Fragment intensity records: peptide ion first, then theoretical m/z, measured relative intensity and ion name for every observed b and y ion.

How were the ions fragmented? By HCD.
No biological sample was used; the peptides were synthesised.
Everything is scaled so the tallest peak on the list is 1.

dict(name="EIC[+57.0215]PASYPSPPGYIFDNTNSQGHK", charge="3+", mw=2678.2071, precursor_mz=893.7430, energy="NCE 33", mz=[147.113, 243.134, 284.172, 341.193, 403.165, 556.284, 574.260, 670.327, 771.374, 789.371, 821.350, 837.897, 881.413, 885.417, 929.940, 1000.444, 1005.435, 1011.471, 1147.513, 1260.597, 1480.682, 1577.734, 1674.787], intensity=[0.08, 0.15, 0.12, 0.11, 0.21, 0.10, 0.06, 0.10, 0.06, 0.14, 0.06, 1.00, 0.05, 0.21, 0.09, 0.20, 0.06, 0.07, 0.31, 0.13, 0.08, 0.11, 0.10], ion=["y1", "b2", "y2", "y3", "b3", "y5", "y10++", "y6", "y7", "y14++", "b7", "y15++", "y16++", "y8", "y17++", "y9", "b9", "y18++", "y10", "y11", "y13", "y14", "y15"])

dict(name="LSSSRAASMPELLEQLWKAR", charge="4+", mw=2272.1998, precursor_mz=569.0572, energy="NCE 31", mz=[175.119, 201.123, 246.156, 374.251, 461.598, 465.761, 522.303, 559.269, 578.846, 643.367, 662.691, 673.414, 691.702, 691.893, 720.713, 757.413, 760.395, 801.473, 891.435, 930.516, 1043.600, 1117.531, 1156.684], intensity=[0.20, 0.21, 0.13, 0.15, 0.60, 0.13, 0.28, 0.07, 0.30, 0.23, 0.08, 0.15, 0.29, 1.00, 0.64, 0.07, 0.41, 0.15, 0.30, 0.37, 0.19, 0.11, 0.09], ion=["y1", "b2", "y2", "y3", "y11+++", "y7++", "y8++", "b11++", "y9++", "y10++", "y17+++", "y5", "y18+++", "y11++", "y19+++", "y12++", "b8", "y6", "b9", "y7", "y8", "b11", "y9"])

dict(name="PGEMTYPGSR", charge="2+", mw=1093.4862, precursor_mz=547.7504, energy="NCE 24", mz=[155.081, 175.119, 284.124, 319.172, 406.192, 415.165, 416.225, 516.212, 579.289, 679.276, 680.336, 811.377, 940.419, 997.441], intensity=[0.30, 0.05, 0.75, 0.03, 0.02, 0.44, 1.00, 0.18, 0.63, 0.24, 0.90, 0.69, 0.40, 0.88], ion=["b2", "y1", "b3", "y3", "y7++", "b4", "y4", "b5", "y5", "b6", "y6", "y7", "y8", "y9"])

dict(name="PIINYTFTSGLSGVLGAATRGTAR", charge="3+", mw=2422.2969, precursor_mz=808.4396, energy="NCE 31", mz=[175.119, 211.144, 324.228, 438.271, 601.334, 693.894, 702.382, 737.410, 787.934, 860.470, 861.468, 911.992, 950.498, 993.524, 1050.545, 1107.087], intensity=[0.20, 0.85, 0.24, 0.16, 0.13, 0.26, 0.14, 0.29, 0.63, 0.11, 0.63, 0.96, 0.09, 0.59, 0.99, 1.00], ion=["y1", "b2", "b3", "b4", "b5", "y15++", "b6", "y16++", "y17++", "y9", "y18++", "y19++", "b8", "y20++", "y21++", "y22++"])

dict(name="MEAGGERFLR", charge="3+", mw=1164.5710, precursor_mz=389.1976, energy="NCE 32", mz=[175.119, 261.090, 288.203, 296.190, 332.127, 360.711, 417.733, 435.271, 453.251, 517.773], intensity=[0.43, 0.09, 0.07, 0.11, 0.01, 0.01, 0.20, 0.12, 1.00, 0.72], ion=["y1", "b2", "y2", "y4++", "b3", "y5++", "y7++", "y3", "y8++", "y9++"])

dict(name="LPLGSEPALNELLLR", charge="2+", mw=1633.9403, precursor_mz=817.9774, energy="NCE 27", mz=[175.119, 211.144, 288.203, 324.228, 381.250, 401.287, 468.282, 514.371, 519.819, 584.340, 597.324, 643.414, 656.367, 694.377, 712.909, 757.457, 761.435, 765.414, 870.541, 878.498, 941.578, 992.541, 1038.631, 1121.584, 1167.673, 1254.705, 1311.727, 1347.752, 1424.811, 1460.836, 1521.864], intensity=[0.06, 0.31, 0.04, 0.13, 0.11, 0.04, 0.07, 0.04, 0.07, 0.01, 0.43, 0.03, 0.01, 0.01, 0.09, 0.09, 1.00, 0.03, 0.06, 0.03, 0.04, 0.01, 0.99, 0.02, 0.14, 0.12, 0.34, 0.01, 0.19, 0.01, 0.02], ion=["y1", "b2", "y2", "b3", "b4", "y3", "b5", "y4", "y9++", "y10++", "b6", "y5", "y12++", "b7", "y13++", "y6", "y14++", "b8", "y7", "b9", "y8", "b10", "y9", "b11", "y10", "y11", "y12", "b13", "y13", "b14", "y14"])

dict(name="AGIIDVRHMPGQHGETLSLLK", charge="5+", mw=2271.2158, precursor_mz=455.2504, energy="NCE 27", mz=[129.066, 147.113, 242.150, 260.197, 373.281, 427.238, 431.748, 460.313, 470.261, 497.269, 499.287, 533.600, 563.317, 567.283, 568.638, 569.329, 574.306, 591.828, 601.661, 640.004, 640.354, 674.445, 677.698, 803.487, 860.509], intensity=[0.08, 0.20, 0.10, 0.18, 0.07, 0.15, 0.09, 0.28, 0.04, 0.06, 0.07, 0.14, 0.05, 0.09, 0.04, 0.03, 0.05, 0.09, 0.29, 0.41, 1.00, 0.05, 0.83, 0.04, 0.11], ion=["b2", "y1", "b3", "y2", "y3", "y12+++", "b8++", "y4", "b5", "b9++", "y9++", "b15+++", "y10++", "b16+++", "y15+++", "b6", "b11++", "y11++", "y16+++", "y17+++", "y12++", "y6", "y18+++", "y7", "y8"])

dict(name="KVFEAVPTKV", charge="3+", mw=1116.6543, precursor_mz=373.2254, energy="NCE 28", mz=[118.086, 222.644, 228.171, 246.181, 252.644, 288.163, 347.229, 375.239, 444.282, 504.282, 543.350, 575.319, 674.387], intensity=[0.02, 0.38, 0.02, 0.41, 0.02, 0.01, 0.20, 0.05, 1.00, 0.15, 0.02, 0.79, 0.02], ion=["y1", "y4++", "b2", "y2", "b4++", "b5++", "y3", "b3", "y4", "b4", "y5", "b5", "b6"])

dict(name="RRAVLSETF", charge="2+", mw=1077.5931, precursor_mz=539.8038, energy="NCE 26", mz=[166.086, 267.134, 342.219, 406.741, 457.264], intensity=[0.48, 0.32, 0.09, 1.00, 0.72], ion=["y1", "y2", "b6++", "b7++", "b8++"])

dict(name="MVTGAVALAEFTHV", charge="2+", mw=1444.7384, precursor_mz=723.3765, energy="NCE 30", mz=[231.116, 255.145, 332.164, 356.193, 389.185, 460.222, 503.261, 559.291, 630.328, 632.304, 703.341, 743.412, 816.425, 887.462, 986.531, 1057.568, 1114.589, 1215.637, 1314.705], intensity=[0.68, 0.41, 0.20, 0.21, 0.08, 0.39, 0.21, 0.12, 0.10, 0.25, 0.56, 0.04, 0.50, 1.00, 0.55, 0.15, 0.32, 0.71, 0.03], ion=["b2", "y2", "b3", "y3", "b4", "b5", "y4", "b6", "b7", "y5", "y6", "b8", "y7", "y8", "y9", "y10", "y11", "y12", "y13"])

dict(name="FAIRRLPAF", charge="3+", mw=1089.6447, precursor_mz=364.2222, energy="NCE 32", mz=[166.086, 219.113, 322.703, 334.176, 379.245, 427.772, 436.777, 463.290, 472.295], intensity=[0.38, 0.05, 0.51, 0.07, 0.07, 0.13, 0.33, 0.10, 1.00], ion=["y1", "b2", "b5++", "y3", "b6++", "b7++", "y7++", "b8++", "y8++"])

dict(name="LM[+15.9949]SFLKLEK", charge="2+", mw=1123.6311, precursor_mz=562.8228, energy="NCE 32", mz=[147.113, 261.127, 276.155, 348.159, 389.239, 389.247, 495.227, 506.281, 517.334, 630.419, 736.406, 777.487, 864.519, 978.533, 1011.554], intensity=[0.47, 0.27, 0.07, 0.05, 0.14, 0.14, 0.06, 0.39, 0.16, 0.15, 0.07, 0.18, 1.00, 0.09, 0.16], ion=["y1", "b2", "y2", "b3", "y3", "y6++", "b4", "y8++", "y4", "y5", "b6", "y6", "y7", "b8", "y8"])

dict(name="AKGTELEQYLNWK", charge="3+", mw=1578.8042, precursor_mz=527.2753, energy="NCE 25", mz=[147.113, 200.139, 224.121, 244.129, 257.161, 280.663, 300.671, 333.192, 358.208, 362.195, 365.193, 426.224, 429.222, 447.235, 487.251, 490.745, 510.753, 547.287, 560.319, 567.295, 600.335, 611.809, 624.317, 717.357, 723.382, 729.378, 754.891, 851.441, 857.436, 980.484, 1020.500, 1093.568, 1133.584, 1222.610, 1247.627], intensity=[0.08, 0.14, 0.01, 0.03, 0.01, 0.06, 0.09, 0.27, 0.06, 0.18, 0.26, 0.14, 0.16, 0.60, 0.58, 0.03, 0.07, 0.02, 0.88, 0.01, 0.62, 0.01, 0.01, 0.01, 1.00, 0.38, 0.01, 0.47, 0.26, 0.09, 0.06, 0.01, 0.01, 0.01, 0.01], ion=["y1", "b2", "y3++", "b5++", "b3", "y4++", "b6++", "y2", "b4", "y5++", "b7++", "y6++", "b8++", "y3", "b5", "y7++", "b9++", "y8++", "y4", "b10++", "b6", "y9++", "b11++", "b12++", "y5", "b7", "y12++", "y6", "b8", "y7", "b9", "y8", "b10", "y9", "b11"])

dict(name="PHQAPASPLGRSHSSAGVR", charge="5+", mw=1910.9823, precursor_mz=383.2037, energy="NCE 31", mz=[175.119, 182.092, 235.119, 331.209, 363.178, 376.207, 402.246, 408.558, 434.215, 437.569, 478.755, 489.278, 507.265, 563.807, 576.310, 612.334, 655.850, 691.368], intensity=[0.40, 0.10, 1.00, 0.08, 0.45, 0.09, 0.12, 0.55, 0.29, 0.10, 0.08, 0.17, 0.39, 0.56, 0.16, 0.69, 0.47, 0.33], ion=["y1", "b3++", "b2", "y3", "b3", "y11+++", "y4", "y12+++", "b4", "y13+++", "y9++", "y5", "y10++", "y11++", "y6", "y12++", "y13++", "y14++"])